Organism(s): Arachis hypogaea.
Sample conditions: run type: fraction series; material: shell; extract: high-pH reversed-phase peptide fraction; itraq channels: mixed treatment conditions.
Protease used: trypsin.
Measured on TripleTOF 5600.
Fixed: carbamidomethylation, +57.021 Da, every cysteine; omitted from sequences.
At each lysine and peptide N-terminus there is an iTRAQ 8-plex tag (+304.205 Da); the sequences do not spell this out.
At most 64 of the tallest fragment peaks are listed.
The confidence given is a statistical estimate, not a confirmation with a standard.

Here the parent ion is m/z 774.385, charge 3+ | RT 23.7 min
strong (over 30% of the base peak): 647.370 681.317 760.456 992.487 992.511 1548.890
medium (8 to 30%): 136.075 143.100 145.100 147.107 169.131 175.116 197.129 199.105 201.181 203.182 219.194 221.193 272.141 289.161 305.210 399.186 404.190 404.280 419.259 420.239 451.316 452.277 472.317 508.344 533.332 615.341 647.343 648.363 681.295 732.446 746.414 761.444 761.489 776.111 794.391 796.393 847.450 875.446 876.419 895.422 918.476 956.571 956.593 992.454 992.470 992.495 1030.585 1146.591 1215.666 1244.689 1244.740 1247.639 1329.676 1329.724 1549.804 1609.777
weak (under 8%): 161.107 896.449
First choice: NIDLPVSDGNPTIYNDNR
Confidence in the match: secure
Modified residues: only the fixed ones
Molecular formula: C92[13C]7H157N28[15N]O35
Calculated monoisotopic mass: 2320.1602 Da
Interpreted peaks:
immonium Y: 136.075
y1: 175.116
y2: 289.161
int PVSD: 399.186
y3: 404.190
b1: 419.259
b3: 647.370
y5: 681.295
b4: 760.456
y6: 794.391
y7: 895.422
b6: 956.571
y8: 992.487
b9: 1215.666
b10: 1329.676